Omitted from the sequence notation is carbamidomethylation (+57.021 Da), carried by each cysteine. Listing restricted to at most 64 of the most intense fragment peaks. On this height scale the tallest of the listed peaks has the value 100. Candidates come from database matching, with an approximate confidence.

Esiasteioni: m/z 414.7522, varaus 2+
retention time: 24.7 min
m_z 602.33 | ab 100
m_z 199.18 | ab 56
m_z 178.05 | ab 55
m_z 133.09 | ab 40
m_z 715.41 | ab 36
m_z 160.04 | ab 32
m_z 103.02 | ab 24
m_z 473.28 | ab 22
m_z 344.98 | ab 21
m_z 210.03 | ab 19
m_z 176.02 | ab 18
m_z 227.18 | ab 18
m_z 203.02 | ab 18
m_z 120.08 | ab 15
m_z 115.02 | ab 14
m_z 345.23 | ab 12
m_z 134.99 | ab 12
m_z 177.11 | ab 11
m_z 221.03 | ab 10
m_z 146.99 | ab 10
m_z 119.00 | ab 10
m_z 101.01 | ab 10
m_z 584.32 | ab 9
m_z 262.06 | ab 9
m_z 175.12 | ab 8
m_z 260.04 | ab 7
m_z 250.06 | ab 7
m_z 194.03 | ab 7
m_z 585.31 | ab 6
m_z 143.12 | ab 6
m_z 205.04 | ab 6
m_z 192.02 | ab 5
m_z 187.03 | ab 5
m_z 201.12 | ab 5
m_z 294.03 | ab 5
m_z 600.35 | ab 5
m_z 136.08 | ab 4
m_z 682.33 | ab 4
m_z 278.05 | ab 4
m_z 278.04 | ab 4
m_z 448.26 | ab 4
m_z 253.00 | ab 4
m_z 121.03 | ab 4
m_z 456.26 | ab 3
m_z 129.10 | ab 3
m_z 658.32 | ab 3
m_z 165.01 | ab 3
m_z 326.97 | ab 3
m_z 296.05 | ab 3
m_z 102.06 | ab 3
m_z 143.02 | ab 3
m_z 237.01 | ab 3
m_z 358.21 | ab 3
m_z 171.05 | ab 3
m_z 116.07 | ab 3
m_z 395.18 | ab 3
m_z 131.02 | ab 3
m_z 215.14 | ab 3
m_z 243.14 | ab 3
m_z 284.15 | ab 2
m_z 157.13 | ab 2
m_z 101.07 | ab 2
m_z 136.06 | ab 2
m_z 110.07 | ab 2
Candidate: LLEQGLR
Certainty: 99%
Formula: C36H65N11O11
Precursor mass error: +4.0 ppm
Explained intensity: 37%
Backbone bonds with an ion: 5 of 6
Observed mass: 827.490 Da
Residues whose order the peaks leave open: G5-L6
Identified fragments:
m_z 602.33 | ab 100 | assignment y5
m_z 199.18 | ab 56 | assignment a2
m_z 178.05 | ab 55 | assignment unknown
m_z 133.09 | ab 40 | assignment unknown
m_z 715.41 | ab 36 | assignment y6
m_z 160.04 | ab 32 | assignment unknown
m_z 103.02 | ab 24 | assignment unknown
m_z 473.28 | ab 22 | assignment y4
m_z 344.98 | ab 21 | assignment unknown
m_z 210.03 | ab 19 | assignment unknown
m_z 176.02 | ab 18 | assignment unknown
m_z 227.18 | ab 18 | assignment b2
m_z 203.02 | ab 18 | assignment unknown
m_z 120.08 | ab 15 | assignment unknown
m_z 115.02 | ab 14 | assignment unknown
m_z 345.23 | ab 12 | assignment y3
m_z 134.99 | ab 12 | assignment unknown
m_z 177.11 | ab 11 | assignment unknown
m_z 221.03 | ab 10 | assignment unknown
m_z 146.99 | ab 10 | assignment unknown
m_z 119.00 | ab 10 | assignment unknown
m_z 101.01 | ab 10 | assignment unknown
m_z 584.32 | ab 9 | assignment y5-H2O
m_z 262.06 | ab 9 | assignment unknown
m_z 175.12 | ab 8 | assignment y1
m_z 260.04 | ab 7 | assignment unknown
m_z 250.06 | ab 7 | assignment unknown
m_z 194.03 | ab 7 | assignment unknown
m_z 585.31 | ab 6 | assignment unknown
m_z 143.12 | ab 6 | assignment unknown
m_z 205.04 | ab 6 | assignment unknown
m_z 192.02 | ab 5 | assignment unknown
m_z 187.03 | ab 5 | assignment unknown
m_z 201.12 | ab 5 | assignment unknown
m_z 294.03 | ab 5 | assignment unknown
m_z 600.35 | ab 5 | assignment unknown
m_z 136.08 | ab 4 | assignment unknown
m_z 682.33 | ab 4 | assignment unknown
m_z 278.05 | ab 4 | assignment unknown
m_z 278.04 | ab 4 | assignment unknown
m_z 448.26 | ab 4 | assignment unknown
m_z 253.00 | ab 4 | assignment unknown
m_z 121.03 | ab 4 | assignment unknown
m_z 456.26 | ab 3 | assignment y4-NH3
m_z 129.10 | ab 3 | assignment unknown
m_z 658.32 | ab 3 | assignment unknown
m_z 165.01 | ab 3 | assignment unknown
m_z 326.97 | ab 3 | assignment unknown
m_z 296.05 | ab 3 | assignment unknown
m_z 102.06 | ab 3 | assignment immonium E
m_z 143.02 | ab 3 | assignment unknown
m_z 237.01 | ab 3 | assignment unknown
m_z 358.21 | ab 3 | assignment y6²⁺
m_z 171.05 | ab 3 | assignment unknown
m_z 116.07 | ab 3 | assignment unknown
m_z 395.18 | ab 3 | assignment unknown
m_z 131.02 | ab 3 | assignment unknown
m_z 215.14 | ab 3 | assignment unknown
m_z 243.14 | ab 3 | assignment unknown
m_z 284.15 | ab 2 | assignment unknown
m_z 157.13 | ab 2 | assignment unknown
m_z 101.07 | ab 2 | assignment immonium Q
m_z 136.06 | ab 2 | assignment unknown
m_z 110.07 | ab 2 | assignment unknown

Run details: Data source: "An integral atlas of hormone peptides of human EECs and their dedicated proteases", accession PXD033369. The sample analysed here came from Homo sapiens. Conditions of this sample: genotype: PCSK1 knockout. Protein cleavage by trypsin. Instrument used: Orbitrap Exploris 480.